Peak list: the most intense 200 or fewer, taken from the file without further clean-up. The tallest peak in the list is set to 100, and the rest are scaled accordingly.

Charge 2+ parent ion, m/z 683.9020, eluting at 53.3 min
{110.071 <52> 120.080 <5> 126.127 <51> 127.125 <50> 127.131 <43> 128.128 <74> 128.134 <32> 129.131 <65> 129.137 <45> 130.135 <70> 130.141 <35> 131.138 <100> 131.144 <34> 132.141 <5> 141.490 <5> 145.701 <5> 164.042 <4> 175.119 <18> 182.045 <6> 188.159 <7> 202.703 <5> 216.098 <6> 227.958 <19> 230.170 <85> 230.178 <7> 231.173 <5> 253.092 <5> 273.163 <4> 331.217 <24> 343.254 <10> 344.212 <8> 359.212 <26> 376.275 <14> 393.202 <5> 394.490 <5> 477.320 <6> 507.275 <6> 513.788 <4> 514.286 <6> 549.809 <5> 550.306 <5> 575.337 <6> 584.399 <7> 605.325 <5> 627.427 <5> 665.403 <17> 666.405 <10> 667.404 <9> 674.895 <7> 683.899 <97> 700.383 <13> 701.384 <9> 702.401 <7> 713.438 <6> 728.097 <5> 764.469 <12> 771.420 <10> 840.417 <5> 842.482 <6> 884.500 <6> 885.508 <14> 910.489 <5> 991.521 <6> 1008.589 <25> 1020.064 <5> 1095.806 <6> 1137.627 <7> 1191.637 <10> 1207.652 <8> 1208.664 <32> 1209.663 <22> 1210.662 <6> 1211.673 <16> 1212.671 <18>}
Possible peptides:
1. [+229.1629]-EPFVSTTK[+229.1629] - 0.95
PTMs: a TMT 6/10/11-plex tag on the N-terminus and a TMT 6/10/11-plex tag on K8; Molecular formula: C57[13C]8H105N11[15N]2O18; Precursor mass error: -1.1 ppm; Matched intensity: 70%; Bonds covered: 5 of 7; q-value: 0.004
Identified fragments:
mz,ion
120.080,imm. F
126.127,tag reporter
127.125,tag reporter
127.131,tag reporter
128.128,tag reporter
128.134,tag reporter
129.131,tag reporter
129.137,tag reporter
130.135,tag reporter
130.141,tag reporter
131.138,tag reporter
131.144,tag reporter
132.141,tag reporter M+1
230.170,intact tag
231.173,intact tag M+1
331.217,a1+
359.212,b1+
376.275,y1+
477.320,y2+
575.337,a3+
665.403,y4+
666.405,y4+ M+1
674.895,parent-H2O++
683.899,parent++
702.401,b4+
764.469,y5+
771.420,b5-H2O+
991.521,b7+
1008.589,y7+

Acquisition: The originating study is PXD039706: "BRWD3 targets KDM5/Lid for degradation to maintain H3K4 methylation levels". Sample species: Drosophila melanogaster. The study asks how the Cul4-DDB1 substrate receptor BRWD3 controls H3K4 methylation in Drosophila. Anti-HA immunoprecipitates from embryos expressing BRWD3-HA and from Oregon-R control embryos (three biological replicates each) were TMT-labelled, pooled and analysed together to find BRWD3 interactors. The sample: material: embryos; time: 18-24 h after egg laying; extract: anti-HA immunoprecipitation; mixed conditions: BRWD3-HA IP and Oregon-R control IP, 3 replicates each. Proteolysis was carried out with trypsin. Precursors were fragmented using HCD; instrument: Orbitrap Fusion.